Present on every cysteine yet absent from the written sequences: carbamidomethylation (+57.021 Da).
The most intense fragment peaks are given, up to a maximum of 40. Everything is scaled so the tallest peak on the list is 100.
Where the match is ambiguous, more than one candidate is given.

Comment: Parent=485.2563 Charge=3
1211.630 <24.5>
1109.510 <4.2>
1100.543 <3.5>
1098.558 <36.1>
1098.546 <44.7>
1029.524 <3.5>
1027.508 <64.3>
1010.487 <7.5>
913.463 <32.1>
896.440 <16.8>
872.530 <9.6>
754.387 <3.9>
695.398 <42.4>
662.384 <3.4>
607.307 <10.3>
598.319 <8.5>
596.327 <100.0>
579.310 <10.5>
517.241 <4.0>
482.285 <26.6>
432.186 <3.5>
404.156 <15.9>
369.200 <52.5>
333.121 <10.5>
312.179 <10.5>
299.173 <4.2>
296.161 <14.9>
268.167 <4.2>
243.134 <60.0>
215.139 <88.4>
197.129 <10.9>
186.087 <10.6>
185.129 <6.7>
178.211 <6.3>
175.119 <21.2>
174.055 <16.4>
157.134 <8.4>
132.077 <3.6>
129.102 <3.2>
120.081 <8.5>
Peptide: LEIANW(diox)VNLGHR
Probability correct: 0.90
Calculated monoisotopic mass: 1452.7474 Da; Matched intensity: 80%; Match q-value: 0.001; Source protein: methenyltetrahydrofolate cyclohydrolase (LOC113503426, A0A7E5WKH7); Residues: 53-64
Peak identities:
157.13,internal-IA-CO
175.12,y1
185.13,internal-IA
186.09,internal-AN
215.14,a2
243.13,b2
299.17,internal-IAN
312.18,y2
333.12,internal-NW(diox)
369.20,y3
404.16,internal-ANW(diox)
432.19,internal-NW(diox)V
482.29,y4
517.24,internal-IANW(diox)
596.33,y5
695.40,y6
896.44,y7-NH3
913.46,y7
1010.49,y8-NH3
1027.51,y8
1098.55,y9
1211.63,y10

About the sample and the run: Species in the dataset: Spodoptera frugiperda and Trichoplusia ni. Experimental condition: strain: High Five; material: cells; extract: tryptic peptides, high pH reversed-phase prefractionated; method: MaxQuant Andromeda peak list, HCD FTMS. The protein sample was treated with trypsin for digestion. Fragments with a clear isotope pattern were recalculated as singly charged ions.